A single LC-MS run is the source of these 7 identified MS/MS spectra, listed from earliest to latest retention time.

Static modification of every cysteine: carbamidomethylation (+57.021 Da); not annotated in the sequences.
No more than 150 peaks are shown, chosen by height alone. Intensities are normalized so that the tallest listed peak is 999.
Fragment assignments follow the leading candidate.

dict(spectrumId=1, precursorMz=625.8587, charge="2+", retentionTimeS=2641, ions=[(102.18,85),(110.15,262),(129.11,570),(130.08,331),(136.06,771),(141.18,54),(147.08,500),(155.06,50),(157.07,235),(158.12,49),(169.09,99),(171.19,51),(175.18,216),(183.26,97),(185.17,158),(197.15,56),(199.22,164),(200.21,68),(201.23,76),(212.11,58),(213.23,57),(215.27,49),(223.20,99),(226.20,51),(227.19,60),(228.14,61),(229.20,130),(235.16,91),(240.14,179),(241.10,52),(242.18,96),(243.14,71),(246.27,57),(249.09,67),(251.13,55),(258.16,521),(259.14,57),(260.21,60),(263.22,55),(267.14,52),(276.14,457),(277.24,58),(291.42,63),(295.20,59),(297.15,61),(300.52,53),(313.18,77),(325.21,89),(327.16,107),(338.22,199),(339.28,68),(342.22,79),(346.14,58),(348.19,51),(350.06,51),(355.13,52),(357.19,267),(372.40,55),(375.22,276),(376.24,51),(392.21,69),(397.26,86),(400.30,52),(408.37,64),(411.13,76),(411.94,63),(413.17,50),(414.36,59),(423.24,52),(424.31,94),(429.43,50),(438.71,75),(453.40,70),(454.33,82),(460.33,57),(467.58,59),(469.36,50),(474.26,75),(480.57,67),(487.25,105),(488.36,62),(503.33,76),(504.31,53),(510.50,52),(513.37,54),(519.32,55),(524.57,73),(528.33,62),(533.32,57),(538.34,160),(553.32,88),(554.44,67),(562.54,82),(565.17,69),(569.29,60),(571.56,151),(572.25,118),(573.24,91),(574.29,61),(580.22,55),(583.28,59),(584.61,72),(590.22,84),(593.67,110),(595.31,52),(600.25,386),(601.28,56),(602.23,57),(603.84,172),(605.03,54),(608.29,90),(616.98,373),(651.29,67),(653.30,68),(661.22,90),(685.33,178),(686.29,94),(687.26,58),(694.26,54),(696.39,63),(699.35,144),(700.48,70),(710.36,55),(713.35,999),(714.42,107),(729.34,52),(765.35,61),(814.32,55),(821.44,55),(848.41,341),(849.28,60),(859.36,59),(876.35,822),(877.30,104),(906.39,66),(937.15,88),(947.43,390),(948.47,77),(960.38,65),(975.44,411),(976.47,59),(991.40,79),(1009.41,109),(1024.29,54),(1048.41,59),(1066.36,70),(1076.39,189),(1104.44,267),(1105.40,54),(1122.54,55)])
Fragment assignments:
* 713.35 = b7
* 876.35 = b8
* 136.06 = imm(Y)
* 129.11 = a1
* 147.08 = y1
* 276.14 = y2
* 975.44 = b9
* 600.25 = b6
* 616.98 = precursor-H2O(2+)
* 375.22 = y3
* 1104.44 = b10
* 357.19 = y3-H2O or b7(2+)
* 538.34 = y4
* 714.42 = b7 13C
* 487.25 = b5
* 877.30 = b8 13C
* 651.29 = y5
* 696.39 = b7-NH3
* 228.14 = b2
* 859.36 = b8-NH3
* 976.47 = b9 13C
* 583.28 = b6-NH3
* 601.28 = b6 13C
* 1105.40 = b10 13C
* 267.14 = b3-H2O
* 376.24 = y3 13C
Best candidate: RAGTTLLYVEK - firm, 99%
PTMs: none | Calculated mass: 1249.7030 Da

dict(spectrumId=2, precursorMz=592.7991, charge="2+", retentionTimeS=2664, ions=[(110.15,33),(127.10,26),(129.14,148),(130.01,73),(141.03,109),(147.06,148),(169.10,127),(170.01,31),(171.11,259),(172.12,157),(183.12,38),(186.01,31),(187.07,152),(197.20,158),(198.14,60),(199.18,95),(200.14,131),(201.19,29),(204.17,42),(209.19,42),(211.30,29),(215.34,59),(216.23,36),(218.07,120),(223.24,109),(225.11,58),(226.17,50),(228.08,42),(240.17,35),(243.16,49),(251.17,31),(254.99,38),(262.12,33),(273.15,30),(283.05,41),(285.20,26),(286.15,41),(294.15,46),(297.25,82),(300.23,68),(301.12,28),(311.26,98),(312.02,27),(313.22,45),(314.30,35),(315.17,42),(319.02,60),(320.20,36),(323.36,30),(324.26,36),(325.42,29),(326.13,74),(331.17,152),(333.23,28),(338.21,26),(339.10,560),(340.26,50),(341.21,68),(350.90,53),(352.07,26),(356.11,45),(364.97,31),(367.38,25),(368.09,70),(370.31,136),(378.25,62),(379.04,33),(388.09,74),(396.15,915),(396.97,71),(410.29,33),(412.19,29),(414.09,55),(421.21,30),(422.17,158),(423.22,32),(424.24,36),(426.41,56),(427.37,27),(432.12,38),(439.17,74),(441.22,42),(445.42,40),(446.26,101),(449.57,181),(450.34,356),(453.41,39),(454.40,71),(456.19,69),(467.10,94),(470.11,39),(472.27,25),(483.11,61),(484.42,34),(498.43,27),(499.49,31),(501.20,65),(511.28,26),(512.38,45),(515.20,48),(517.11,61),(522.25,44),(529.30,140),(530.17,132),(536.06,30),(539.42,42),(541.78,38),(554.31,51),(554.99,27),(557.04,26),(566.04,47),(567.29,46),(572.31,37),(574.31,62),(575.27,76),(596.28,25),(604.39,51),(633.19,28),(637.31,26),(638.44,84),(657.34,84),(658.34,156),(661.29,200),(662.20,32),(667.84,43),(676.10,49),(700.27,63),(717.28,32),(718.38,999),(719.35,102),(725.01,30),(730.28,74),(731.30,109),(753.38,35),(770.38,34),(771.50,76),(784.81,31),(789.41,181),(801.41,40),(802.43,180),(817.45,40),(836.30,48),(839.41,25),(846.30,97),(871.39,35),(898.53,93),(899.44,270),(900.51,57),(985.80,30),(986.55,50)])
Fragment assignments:
* 718.38 = y8
* 396.15 = b4
* 339.10 = b3
* 661.29 = y7
* 789.41 = y9
* 197.20 = a2
* 331.17 = y3
* 129.14 = y1-H2O
* 147.06 = y1
* 200.14 = y2-H2O
* 218.07 = y2
* 719.35 = y8 13C
* 446.26 = y4
* 311.26 = a3
* 846.30 = y10
* 467.10 = b5
* 439.17 = a5
* 396.97 = b4 13C
* 700.27 = y8-H2O
* 225.11 = b2
* 836.30 = b10-H2O
* 313.22 = y3-H2O
* 662.20 = y7 13C
Best candidate: (pyro)-QLNGAGGSADLAK - firm, 99%
PTMs: cyclisation to pyroglutamate on the N-terminus | Calculated mass: 1183.5833 Da

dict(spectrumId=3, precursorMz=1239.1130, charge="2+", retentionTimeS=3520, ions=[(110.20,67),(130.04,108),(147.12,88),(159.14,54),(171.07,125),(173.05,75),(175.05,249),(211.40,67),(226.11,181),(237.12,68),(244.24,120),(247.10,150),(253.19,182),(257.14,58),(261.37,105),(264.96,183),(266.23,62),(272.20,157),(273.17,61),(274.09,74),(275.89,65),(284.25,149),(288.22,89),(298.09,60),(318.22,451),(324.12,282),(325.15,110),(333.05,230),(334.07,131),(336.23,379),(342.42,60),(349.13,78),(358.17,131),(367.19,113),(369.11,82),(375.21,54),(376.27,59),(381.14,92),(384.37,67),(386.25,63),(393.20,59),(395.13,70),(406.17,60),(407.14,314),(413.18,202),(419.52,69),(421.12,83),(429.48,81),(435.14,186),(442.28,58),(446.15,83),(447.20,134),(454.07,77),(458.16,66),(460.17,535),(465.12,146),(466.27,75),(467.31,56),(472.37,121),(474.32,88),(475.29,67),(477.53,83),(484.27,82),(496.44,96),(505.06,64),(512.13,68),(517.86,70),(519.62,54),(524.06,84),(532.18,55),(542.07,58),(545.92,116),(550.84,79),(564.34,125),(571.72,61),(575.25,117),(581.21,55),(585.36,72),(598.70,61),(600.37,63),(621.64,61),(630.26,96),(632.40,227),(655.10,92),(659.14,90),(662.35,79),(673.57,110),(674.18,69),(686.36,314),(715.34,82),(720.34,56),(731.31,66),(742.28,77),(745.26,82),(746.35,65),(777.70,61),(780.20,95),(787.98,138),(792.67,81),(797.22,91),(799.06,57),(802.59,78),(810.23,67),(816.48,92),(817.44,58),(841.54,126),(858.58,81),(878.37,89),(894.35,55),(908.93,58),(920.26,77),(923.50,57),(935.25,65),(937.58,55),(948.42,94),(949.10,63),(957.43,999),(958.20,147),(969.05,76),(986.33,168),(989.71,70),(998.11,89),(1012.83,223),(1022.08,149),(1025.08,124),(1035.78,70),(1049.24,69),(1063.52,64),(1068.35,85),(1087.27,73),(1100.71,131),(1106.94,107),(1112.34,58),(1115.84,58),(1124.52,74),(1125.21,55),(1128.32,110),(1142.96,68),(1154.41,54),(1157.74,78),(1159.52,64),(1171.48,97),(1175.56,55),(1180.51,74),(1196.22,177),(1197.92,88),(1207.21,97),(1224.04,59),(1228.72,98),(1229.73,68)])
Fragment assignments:
* 957.43 = y19(2+)
* 460.17 = y4
* 318.22 = b3-H2O
* 336.23 = b3
* 407.14 = a4
* 175.05 = y1
* 632.40 = y6
* 435.14 = b4
* 264.96 = b2
* 986.33 = y10
* 247.10 = b2-H2O
* 1022.08 = y20(2+)
* 1100.71 = y11
* 564.34 = b5
* 575.25 = y5
* 1228.72 = y12
* 948.42 = a9 or y19-H2O(2+)
* 745.26 = y7
* 858.58 = y8
* 274.09 = y2
* 237.12 = a2
* 1229.73 = y12 13C
* 442.28 = y4-H2O
* 257.14 = y2-NH3
Best candidate: YTAVEPGEEASDKNGALLGDSVVR - firm, 99%
PTMs: none | Calculated mass: 2476.2082 Da

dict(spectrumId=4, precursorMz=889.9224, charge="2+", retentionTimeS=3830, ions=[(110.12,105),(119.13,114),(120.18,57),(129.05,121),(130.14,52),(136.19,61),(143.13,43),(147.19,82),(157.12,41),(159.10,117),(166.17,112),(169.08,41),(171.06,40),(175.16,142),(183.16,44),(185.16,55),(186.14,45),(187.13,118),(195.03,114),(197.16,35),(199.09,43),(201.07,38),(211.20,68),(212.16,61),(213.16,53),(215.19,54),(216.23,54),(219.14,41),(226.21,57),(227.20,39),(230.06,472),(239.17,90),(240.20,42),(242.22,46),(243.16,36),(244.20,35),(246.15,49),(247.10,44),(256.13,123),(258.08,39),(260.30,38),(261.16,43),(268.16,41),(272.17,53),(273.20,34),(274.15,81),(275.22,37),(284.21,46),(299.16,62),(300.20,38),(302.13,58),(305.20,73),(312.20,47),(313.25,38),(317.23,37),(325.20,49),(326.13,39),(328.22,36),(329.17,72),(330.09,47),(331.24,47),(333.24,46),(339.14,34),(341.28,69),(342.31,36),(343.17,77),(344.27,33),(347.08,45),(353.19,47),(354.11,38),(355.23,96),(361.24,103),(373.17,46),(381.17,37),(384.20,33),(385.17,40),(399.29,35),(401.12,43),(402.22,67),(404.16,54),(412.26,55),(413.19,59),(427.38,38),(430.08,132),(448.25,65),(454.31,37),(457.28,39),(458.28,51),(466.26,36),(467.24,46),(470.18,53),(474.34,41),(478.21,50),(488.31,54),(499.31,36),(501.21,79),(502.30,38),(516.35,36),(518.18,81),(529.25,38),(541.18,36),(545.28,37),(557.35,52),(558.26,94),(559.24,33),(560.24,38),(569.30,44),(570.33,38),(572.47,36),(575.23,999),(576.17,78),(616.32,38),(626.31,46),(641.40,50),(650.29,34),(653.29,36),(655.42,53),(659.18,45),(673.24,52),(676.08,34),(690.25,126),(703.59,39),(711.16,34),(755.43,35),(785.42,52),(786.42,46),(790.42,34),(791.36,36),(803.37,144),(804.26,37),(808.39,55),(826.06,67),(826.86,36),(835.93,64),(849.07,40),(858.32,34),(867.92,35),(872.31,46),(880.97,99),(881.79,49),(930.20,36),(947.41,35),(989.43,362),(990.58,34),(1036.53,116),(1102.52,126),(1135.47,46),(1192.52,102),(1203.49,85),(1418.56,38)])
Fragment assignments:
* 575.23 = y5
* 230.06 = b2
* 989.43 = y8
* 803.37 = y7
* 175.16 = y1
* 430.08 = b4-H2O
* 690.25 = y6
* 1102.52 = y9
* 159.10 = imm(W)
* 361.24 = b3
* 880.97 = precursor-H2O(2+)
* 558.26 = y5-NH3 or b5-H2O
* 1203.49 = y10
* 343.17 = b3-H2O
* 673.24 = y6-NH3
* 478.21 = y4
* 373.17 = y3-H2O
* 659.18 = b6-H2O
* 157.12 = y1-H2O
* 1418.56 = y12
* 804.26 = y7 13C
* 990.58 = y8 13C
* 790.42 = b7
Best candidate: TQMSQTIWLDPSSER - firm, 99%
PTMs: none | Calculated mass: 1777.8305 Da

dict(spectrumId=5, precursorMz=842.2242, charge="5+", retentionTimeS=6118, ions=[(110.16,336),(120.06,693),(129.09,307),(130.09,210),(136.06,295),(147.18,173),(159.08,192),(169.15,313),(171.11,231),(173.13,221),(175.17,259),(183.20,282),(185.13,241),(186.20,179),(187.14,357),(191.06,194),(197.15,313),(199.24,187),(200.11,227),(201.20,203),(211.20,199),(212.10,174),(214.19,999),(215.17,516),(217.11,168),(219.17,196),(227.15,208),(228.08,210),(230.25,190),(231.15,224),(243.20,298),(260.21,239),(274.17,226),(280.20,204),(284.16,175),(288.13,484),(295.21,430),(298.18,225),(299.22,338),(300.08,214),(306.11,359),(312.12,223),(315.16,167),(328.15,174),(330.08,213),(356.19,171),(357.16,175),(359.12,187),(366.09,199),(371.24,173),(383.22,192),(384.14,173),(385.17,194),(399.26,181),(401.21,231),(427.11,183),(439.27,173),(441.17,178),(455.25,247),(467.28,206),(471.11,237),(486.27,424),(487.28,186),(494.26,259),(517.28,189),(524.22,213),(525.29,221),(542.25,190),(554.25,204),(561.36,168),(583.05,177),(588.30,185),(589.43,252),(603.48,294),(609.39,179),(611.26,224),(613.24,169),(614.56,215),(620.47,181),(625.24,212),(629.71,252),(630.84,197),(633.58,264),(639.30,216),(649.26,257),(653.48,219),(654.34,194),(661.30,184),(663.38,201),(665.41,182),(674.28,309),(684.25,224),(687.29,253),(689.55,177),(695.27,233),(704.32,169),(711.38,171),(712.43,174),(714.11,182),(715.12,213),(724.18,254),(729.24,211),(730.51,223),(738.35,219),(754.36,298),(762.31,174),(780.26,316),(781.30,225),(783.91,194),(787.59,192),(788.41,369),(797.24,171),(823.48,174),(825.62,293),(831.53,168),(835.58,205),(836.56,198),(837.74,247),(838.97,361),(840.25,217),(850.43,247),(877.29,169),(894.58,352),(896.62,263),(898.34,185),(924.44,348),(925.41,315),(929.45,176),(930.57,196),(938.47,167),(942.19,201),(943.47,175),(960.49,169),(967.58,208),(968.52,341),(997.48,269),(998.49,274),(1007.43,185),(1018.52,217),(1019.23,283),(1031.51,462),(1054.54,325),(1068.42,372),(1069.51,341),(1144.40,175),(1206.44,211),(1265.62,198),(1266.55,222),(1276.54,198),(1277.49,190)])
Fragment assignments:
* 120.06 = imm(F)
* 295.21 = b2
* 1068.42 = y9
* 924.44 = y18(2+)
* 110.16 = imm(H)
* 136.06 = imm(Y)
* 997.48 = y8
* 175.17 = y1
* 494.26 = b4
* 687.29 = y6
* 850.43 = y7
* 274.17 = y2
* 1266.55 = b24(2+)
* 738.35 = b6
* 1018.52 = y20(2+)
* 625.24 = b5
* 366.09 = b3
* 1276.54 = y11
* 1277.49 = y11 13C
* 517.28 = y4
Best candidate: FM(ox)AQMLTHISGDKPVTILTATSGDTGAAVAHAFYGLENVR - firm, 98%
PTMs: oxidation on M2 | Calculated mass: 4206.0878 Da

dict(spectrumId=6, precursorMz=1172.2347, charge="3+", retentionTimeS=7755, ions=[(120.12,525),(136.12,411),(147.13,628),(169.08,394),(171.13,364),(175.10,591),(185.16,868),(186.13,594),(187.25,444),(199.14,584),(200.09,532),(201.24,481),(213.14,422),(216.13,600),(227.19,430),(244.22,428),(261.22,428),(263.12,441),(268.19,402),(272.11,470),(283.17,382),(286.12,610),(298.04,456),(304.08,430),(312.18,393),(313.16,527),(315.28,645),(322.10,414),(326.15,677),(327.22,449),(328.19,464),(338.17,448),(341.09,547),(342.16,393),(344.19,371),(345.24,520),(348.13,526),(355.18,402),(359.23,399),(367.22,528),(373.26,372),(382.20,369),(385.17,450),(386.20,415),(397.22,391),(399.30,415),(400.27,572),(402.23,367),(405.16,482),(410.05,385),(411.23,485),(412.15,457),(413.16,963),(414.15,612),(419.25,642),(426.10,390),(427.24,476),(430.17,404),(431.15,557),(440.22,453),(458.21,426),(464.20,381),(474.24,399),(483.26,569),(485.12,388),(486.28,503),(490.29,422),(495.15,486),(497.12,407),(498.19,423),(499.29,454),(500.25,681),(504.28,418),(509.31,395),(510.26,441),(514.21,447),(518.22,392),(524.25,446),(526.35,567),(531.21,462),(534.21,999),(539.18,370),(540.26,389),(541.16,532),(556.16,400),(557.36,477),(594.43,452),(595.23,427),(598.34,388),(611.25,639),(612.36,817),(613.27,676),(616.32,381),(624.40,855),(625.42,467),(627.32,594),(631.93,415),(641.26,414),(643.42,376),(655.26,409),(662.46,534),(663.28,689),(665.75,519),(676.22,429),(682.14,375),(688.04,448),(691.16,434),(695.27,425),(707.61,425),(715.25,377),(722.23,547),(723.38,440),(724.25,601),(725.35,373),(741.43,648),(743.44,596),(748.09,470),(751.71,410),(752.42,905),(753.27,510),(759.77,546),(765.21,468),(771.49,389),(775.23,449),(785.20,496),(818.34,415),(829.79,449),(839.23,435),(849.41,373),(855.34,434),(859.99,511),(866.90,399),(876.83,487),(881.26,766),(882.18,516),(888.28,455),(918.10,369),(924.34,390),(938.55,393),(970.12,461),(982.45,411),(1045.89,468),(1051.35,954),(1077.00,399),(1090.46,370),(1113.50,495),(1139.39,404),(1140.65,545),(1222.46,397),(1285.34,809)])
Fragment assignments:
* 1051.35 = y10
* 752.42 = y7
* 185.16 = b2
* 624.40 = y5
* 612.36 = b6
* 881.26 = y8
* 741.43 = b7
* 147.13 = y1
* 286.12 = b3
* 348.13 = y3
* 120.12 = imm(F)
* 882.18 = y8 13C
* 753.27 = y7 13C
* 495.15 = y4
* 625.42 = y5 13C
* 499.29 = b5
* 385.17 = b4
* 261.22 = y2
* 695.27 = y6
Best candidate: AITVNLELQQSSQSQVDSSTIFSGIEGAEM(ox)SNK - firm, 99%
PTMs: oxidation on M30 | Calculated mass: 3513.6781 Da

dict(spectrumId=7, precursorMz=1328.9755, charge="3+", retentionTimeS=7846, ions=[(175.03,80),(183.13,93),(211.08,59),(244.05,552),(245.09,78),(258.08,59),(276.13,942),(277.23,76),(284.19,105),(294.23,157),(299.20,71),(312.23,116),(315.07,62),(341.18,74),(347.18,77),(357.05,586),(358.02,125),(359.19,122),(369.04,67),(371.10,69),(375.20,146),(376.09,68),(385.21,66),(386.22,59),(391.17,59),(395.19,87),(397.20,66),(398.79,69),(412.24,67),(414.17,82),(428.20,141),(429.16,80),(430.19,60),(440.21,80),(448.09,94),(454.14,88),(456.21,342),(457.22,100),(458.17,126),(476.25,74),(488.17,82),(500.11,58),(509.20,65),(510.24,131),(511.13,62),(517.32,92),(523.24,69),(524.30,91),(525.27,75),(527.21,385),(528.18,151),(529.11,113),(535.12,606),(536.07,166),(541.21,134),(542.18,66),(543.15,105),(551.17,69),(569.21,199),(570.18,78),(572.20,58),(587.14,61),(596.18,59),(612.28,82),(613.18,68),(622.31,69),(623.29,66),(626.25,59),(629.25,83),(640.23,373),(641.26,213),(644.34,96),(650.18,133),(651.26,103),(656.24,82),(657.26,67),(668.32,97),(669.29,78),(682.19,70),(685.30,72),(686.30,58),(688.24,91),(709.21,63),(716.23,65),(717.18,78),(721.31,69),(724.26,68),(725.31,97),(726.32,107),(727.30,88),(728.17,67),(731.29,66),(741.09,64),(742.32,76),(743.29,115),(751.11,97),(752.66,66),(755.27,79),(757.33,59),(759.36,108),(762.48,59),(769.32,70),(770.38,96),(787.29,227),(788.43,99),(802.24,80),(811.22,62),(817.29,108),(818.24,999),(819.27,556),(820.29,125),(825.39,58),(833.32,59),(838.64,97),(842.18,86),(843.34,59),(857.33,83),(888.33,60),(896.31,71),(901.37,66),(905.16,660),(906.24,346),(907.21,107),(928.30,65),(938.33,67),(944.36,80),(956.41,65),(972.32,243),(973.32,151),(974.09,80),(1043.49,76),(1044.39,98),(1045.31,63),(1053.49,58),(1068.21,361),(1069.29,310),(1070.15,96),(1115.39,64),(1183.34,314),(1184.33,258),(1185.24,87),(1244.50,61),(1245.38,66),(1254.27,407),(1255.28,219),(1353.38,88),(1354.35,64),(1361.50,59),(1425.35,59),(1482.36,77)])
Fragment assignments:
* 818.24 = y8
* 276.13 = y2
* 905.16 = y9
* 535.12 = y5
* 357.05 = b3
* 819.27 = y8 13C
* 244.05 = b2
* 1254.27 = y12
* 527.21 = b5
* 640.23 = b6
* 1068.21 = y10
* 906.24 = y9 13C
* 456.21 = b4
* 1183.34 = y11
* 1069.29 = y10 13C
* 1184.33 = y11 13C
* 972.32 = b9
* 787.29 = b7
* 1255.28 = y12 13C
* 536.07 = y5 13C
* 973.32 = b9 13C
* 528.18 = b5 13C
* 650.18 = y6
* 358.02 = b3 13C
* 759.36 = a7
* 457.22 = b4 13C
* 788.43 = b7 13C
* 770.38 = b7-NH3
* 448.09 = y4
* 1353.38 = y13
* 612.28 = a6
* 175.03 = y1
* 769.32 = b7-H2O
* 721.31 = y7
* 901.37 = b8
* 509.20 = b5-H2O
* 1354.35 = y13 13C
* 1244.50 = b12
* 391.17 = y3
* 258.08 = y2-H2O
Best candidate: DQLVALFNAANSGLSSPLTAADVTFGAVADYSPADSGDTR - firm, 99%
PTMs: none | Calculated mass: 3983.9025 Da

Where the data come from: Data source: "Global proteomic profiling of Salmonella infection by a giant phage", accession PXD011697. The sample was obtained from Salmonella phage SPN3US. Sample details: material: cells; medium: M9CA medium with glucose. Peptides were produced with trypsin as the protease. The peptides were measured on Orbitrap Fusion Lumos. Low-resolution MS/MS; allow 0.5 m/z on fragment masses.